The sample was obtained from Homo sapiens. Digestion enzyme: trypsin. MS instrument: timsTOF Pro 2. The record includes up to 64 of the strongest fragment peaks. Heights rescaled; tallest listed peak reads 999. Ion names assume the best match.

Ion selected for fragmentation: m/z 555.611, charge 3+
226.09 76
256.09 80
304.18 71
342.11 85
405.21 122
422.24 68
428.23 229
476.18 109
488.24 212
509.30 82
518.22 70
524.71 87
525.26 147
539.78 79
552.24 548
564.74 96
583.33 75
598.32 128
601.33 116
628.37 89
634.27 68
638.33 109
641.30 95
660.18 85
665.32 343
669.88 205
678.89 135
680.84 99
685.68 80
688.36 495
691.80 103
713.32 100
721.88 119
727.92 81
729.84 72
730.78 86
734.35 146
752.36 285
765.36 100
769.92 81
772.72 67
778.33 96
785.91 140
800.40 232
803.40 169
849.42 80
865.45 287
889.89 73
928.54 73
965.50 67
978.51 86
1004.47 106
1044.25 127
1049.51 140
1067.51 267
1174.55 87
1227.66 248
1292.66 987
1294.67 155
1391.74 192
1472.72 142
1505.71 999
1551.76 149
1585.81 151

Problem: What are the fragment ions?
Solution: b3-H2O 256.09, y3 405.21, internal-PKW[Oxidation] 428.23, y4-CH4SO 488.24, y8-H2O^2+ 525.26, y4 552.24, b6 598.32, y5-CH4SO 601.33, y10-NH3^2+ 638.33, y5 665.32, y6-CH4SO 688.36, y6-H2O 734.35, y6 752.36, b7 800.40, y7 865.45, y8-H2O 1049.51, y8 1067.51, y10 1292.66, y11 1391.74, b13-H2O 1472.72

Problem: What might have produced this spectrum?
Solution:
#1 GTDVPKW[Oxidation]ISIM[Oxidation]TER, strong

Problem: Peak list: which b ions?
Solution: b6 and b7.

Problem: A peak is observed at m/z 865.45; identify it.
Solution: The peak at m/z 865.45 is y7: the last 7 residues (ISIMTER), charge 1+.

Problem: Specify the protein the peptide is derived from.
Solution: Annexin A2 (ANXA2, P07355), residues 207 to 220 (not unique: other genes encoding it, 1).